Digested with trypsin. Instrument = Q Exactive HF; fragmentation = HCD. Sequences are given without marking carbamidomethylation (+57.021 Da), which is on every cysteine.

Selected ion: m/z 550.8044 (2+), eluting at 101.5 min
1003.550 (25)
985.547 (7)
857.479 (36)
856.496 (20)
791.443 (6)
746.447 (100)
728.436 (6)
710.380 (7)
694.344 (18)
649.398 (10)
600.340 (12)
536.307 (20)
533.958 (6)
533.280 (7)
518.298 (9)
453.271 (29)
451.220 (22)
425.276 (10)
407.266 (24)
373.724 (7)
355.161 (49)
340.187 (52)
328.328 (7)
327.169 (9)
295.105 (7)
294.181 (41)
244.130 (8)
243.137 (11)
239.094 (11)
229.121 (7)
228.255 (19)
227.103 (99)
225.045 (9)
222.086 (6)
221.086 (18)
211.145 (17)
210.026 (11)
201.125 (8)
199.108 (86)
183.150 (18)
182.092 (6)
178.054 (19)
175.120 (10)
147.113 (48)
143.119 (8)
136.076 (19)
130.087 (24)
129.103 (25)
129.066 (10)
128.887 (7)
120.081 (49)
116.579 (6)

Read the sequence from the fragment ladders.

Precursor neutral mass is 1099.594 Da (m/z 550.8044, charge state 2+).

The y series goes from the C-terminus, and its starting value is water plus a proton (19.018):
y1 147.113: +128.095 = K
y2 294.181: +147.068 = F
y3 407.266: +113.085 = L/I
y4 536.307: +129.041 = E
y5 649.398: +113.091 = L/I
y6 746.447: +97.049 = P
y8 1003.550: +257.103 = possibly A + W, or C(+57.02) + P, or E + Q (order not shown)
How far from the last y ion to MH+? 97.05 = P

b ions: N-terminus first, starting mass one proton (1.007):
b2 227.103: +226.096 = possibly E + P (order not shown)
b3 355.161: +128.058 = Q
b? 694.344: +339.183 = residues not identified by this step
Step from the final b ion to the whole peptide (MH+ - H2O): 388.25 = residues not identified by this step

Given the precursor mass, the b ion at 227.103 and the y ion at 1003.550 break bonds that are 129.04 apart: E

The peptide comes out as PEQPIELFK, calculated mass 1099.591 Da. The ladders do not distinguish L from I.

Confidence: very strong, 99%
Identified fragments: Imm-F 120.081, y1-H2O 129.103, y1-NH3 130.087, y1 147.113, int. PI-CO 183.150, a2 199.108, int. PI 211.145, b2 227.103, int. IE 243.137, y2 294.181, a3 327.169, int. PIE 340.187, b3 355.161, y6++ 373.724, y3 407.266, int. PIEL 453.271, y4-H2O 518.298, y4 536.307, int. PIELF 600.340, y5 649.398, b6 694.344, y6-H2O 728.436, y6 746.447, y7-H2O 856.496, y7-NH3 857.479, y8-H2O 985.547, y8 1003.550